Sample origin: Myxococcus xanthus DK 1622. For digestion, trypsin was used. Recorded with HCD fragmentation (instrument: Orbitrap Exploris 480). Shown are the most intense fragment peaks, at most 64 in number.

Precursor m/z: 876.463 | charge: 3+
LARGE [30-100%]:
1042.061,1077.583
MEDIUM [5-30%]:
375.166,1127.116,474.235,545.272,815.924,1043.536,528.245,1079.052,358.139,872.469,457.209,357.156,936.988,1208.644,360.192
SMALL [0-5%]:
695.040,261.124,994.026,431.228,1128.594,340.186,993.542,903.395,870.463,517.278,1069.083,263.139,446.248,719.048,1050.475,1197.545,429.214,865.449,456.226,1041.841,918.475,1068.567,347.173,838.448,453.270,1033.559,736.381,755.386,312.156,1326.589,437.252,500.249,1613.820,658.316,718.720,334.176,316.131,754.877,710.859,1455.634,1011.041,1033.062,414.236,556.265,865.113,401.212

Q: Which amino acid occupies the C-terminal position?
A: Arginine (R).

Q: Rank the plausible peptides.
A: NPYVAPIELPLPTEEERLEYVR
Confidence in the match: 0.99
Other candidates: none

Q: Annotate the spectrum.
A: 261.124 = internal PY | 263.139 = internal YV | 334.176 = internal YVA | 340.186 = internal PIE | 347.173 = a3 | 357.156 = b3-H2O | 358.139 = b3-NH3 | 360.192 = internal PYV | 375.166 = b3 | 431.228 = internal PYVA | 437.252 = y3 | 453.270 = internal PIEL | 456.226 = b4-H2O | 457.209 = b4-NH3 | 474.235 = b4 | 517.278 = a5 | 528.245 = b5-NH3 | 545.272 = b5 | 710.859 = y11²⁺ | 815.924 = y13²⁺ | 838.448 = y21³⁺ | 870.463 = precursor-H2O³⁺ | 872.469 = y14²⁺ | 936.988 = y15²⁺ | 993.542 = y16²⁺ | 1033.062 = y17-H2O²⁺ | 1033.559 = y17-NH3²⁺ | 1042.061 = y17²⁺ | 1068.567 = y18-H2O²⁺ | 1077.583 = y18²⁺ | 1127.116 = y19²⁺ | 1208.644 = y20²⁺ | 1613.820 = y13-NH3